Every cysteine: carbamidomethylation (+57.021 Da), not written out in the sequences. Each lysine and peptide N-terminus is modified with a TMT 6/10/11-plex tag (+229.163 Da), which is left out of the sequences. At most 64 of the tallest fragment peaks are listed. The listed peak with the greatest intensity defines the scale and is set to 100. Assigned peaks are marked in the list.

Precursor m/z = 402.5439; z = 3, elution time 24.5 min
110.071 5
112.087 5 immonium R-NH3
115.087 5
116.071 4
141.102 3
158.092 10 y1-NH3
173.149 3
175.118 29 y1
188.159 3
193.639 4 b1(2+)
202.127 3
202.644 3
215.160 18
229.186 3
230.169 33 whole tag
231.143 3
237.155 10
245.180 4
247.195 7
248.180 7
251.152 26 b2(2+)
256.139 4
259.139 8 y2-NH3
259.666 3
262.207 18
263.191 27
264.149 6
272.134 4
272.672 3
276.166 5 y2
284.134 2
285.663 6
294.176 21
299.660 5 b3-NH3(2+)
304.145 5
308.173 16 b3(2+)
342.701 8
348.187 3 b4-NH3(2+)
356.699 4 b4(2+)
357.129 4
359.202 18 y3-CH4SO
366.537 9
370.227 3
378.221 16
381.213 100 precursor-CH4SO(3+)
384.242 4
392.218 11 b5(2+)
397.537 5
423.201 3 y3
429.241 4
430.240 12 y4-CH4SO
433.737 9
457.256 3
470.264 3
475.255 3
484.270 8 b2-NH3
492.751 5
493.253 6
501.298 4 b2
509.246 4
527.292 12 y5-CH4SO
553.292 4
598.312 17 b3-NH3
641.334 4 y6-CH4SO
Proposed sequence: RDNPAM[Oxidation]TR
ID confidence: 0.99
Next best: none close
Formula: C45[13C]4H85N16[15N]O16S | Bond coverage: 7 of 7 | Taxon: Mus musculus | Measured neutral mass: 1204.610 Da | Stretches of unproven order: none

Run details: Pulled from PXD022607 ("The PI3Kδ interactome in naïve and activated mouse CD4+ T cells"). The biological material was derived from Mus musculus. Conditions of this sample: material: CD4+ T cell blasts; extract: streptavidin affinity purification; mixed: p110δ-AviTag vs control pull-down, unstimulated vs TCR-stimulated. The proteins underwent trypsin digestion. Mass spectrometer Q Exactive Plus, fragmentation HCD.